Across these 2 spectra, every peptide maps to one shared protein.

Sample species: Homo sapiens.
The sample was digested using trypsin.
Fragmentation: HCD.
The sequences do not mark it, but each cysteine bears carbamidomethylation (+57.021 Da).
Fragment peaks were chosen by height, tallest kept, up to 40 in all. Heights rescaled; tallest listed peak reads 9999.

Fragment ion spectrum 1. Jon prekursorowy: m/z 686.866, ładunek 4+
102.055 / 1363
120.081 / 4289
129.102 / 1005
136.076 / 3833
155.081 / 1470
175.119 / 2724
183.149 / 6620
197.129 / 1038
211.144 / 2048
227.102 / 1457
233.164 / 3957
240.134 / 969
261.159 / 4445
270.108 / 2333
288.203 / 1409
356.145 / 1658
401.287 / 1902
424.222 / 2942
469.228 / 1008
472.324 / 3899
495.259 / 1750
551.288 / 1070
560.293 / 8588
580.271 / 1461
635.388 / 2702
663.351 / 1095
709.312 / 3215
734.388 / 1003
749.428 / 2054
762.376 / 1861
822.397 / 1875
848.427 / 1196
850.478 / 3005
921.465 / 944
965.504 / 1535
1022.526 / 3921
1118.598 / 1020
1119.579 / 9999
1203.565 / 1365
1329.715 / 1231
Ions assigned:
- y10, 1119.579
- y10++, 560.293
- internal-PI-CO, 183.149
- b2, 261.159
- imm. F, 120.081
- a2, 233.164
- y9, 1022.526
- y4, 472.324
- imm. Y, 136.076
- y7, 850.478
- b3, 424.222
- y1, 175.119
- y5, 635.388
- internal-PGN[Deamidated], 270.108
- y6, 749.428
- internal-PI, 211.144
- y3, 401.287
- b4, 495.259
- internal-PEE, 356.145
- y8, 965.504
- internal-GP, 155.081
- internal-PE, 227.102
- y2, 288.203
- b12, 1203.565
- imm. E, 102.055
- y12, 1329.715
- b9, 848.427
- b6, 663.351
- y10-H2O++, 551.288
- internal-VP, 197.129
- internal-PEEL, 469.228
- b7, 734.388
- internal-APA, 240.134
Rank 1: LFYAPAAGGPEELVPIPGN[Deamidated]TNYAILR
Est. probability: 0.99

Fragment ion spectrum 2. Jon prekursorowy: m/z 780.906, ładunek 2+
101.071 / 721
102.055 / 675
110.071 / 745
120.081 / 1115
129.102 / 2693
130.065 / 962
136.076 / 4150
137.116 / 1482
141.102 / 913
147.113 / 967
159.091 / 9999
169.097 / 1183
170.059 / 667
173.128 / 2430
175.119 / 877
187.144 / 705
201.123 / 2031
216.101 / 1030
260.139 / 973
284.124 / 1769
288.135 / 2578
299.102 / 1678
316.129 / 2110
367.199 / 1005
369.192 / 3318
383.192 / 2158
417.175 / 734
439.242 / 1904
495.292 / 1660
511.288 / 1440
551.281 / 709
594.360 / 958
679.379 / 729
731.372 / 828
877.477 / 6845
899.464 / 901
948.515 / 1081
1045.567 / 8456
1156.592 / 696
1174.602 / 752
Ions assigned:
- imm. W, 159.091
- y10, 1045.567
- y8, 877.477
- imm. Y, 136.076
- b3-H2O, 369.192
- y1-H2O, 129.102
- internal-TW, 288.135
- a2, 173.128
- internal-PGEV, 383.192
- internal-WE, 316.129
- b2, 201.123
- y8++, 439.242
- internal-PGE, 284.124
- y4, 495.292
- internal-PGEVK, 511.288
- internal-PA, 169.097
- y9, 948.515
- y3, 367.199
- internal-TW-CO, 260.139
- y1, 147.113
- y5, 594.360
- internal-PA-CO, 141.102
- y13++, 731.372
- y11, 1174.602
- internal-TWE, 417.175
- internal-PAPGEV, 551.281
- y11-H2O, 1156.592
- imm. E, 102.055
Rank 1: VTWEPAPGEVKGYK
Est. probability: 0.99

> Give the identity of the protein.
Collagen alpha-1(XII) chain (COL12A1, Q99715).